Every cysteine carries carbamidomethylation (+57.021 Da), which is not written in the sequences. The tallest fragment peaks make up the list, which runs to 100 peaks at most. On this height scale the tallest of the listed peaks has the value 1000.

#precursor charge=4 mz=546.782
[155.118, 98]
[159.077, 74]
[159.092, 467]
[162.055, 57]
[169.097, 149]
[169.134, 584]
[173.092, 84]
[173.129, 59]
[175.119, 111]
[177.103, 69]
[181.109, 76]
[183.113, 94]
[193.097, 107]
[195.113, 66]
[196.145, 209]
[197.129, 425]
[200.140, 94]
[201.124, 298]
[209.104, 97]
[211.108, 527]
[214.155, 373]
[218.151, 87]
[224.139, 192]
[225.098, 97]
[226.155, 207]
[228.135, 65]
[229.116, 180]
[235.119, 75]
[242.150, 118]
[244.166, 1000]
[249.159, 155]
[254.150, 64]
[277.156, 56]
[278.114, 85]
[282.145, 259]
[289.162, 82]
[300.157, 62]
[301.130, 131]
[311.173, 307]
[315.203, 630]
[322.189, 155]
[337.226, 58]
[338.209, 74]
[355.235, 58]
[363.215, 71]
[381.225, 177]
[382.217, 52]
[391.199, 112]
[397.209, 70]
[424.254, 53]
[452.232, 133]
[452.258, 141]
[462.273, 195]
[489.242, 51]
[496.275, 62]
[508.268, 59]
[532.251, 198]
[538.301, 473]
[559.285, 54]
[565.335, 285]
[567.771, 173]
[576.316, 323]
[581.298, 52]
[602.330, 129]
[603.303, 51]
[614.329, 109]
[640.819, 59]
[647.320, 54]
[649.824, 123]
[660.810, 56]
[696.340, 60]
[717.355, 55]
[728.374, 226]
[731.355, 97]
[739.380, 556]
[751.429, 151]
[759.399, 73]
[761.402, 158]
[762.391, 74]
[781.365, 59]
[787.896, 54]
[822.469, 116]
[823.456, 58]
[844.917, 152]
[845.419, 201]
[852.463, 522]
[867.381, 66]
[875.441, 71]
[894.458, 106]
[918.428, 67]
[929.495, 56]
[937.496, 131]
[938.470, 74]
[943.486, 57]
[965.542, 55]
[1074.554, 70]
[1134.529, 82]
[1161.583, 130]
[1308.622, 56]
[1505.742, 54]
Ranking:
- (ac)-VSAPVNLYHSHDAWLAHPK [0.80]
- none of these [0.20]
Observed mass: 2183.099 Da
Annotation:
ion	m/z
y(2)	244.17
y(3)	381.23
y(4)	452.26
y(5)	565.34
y(6)	751.43
y(7)	822.47
y(8)	937.50
y(9)	1074.55
y(10)	1161.58
y(10)^2+	581.30
y(11)^2+	649.82
y(12)^2+	731.36
y(13)^2+	787.90
y(14)^2+	844.92
y(15)^2+	894.46
b(2)	229.12
b(3)	300.16
b(4)	397.21
b(5)	496.28
b(13)^2+	717.36
y(2)-18	226.16
y(3)-18	363.22
y(11)-18^2+	640.82
b(2)-18	211.11
b(3)-18	282.15
a(2)	201.12
internal-PVN	311.17
internal-LAH	322.19
internal-NLY	391.20
internal-PVNL	424.25
internal-WLAH	508.27
W immonium	159.09
y(14)^2+ M+1	845.42

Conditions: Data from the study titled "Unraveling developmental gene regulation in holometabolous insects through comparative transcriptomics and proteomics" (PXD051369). Material from Bombyx mori was analysed. Recorded for this sample: material: whole animal; time: egg, freshly laid (white); stage: egg. Digestion: trypsin. How were the spectra acquired? On Orbitrap Exploris 480, using HCD.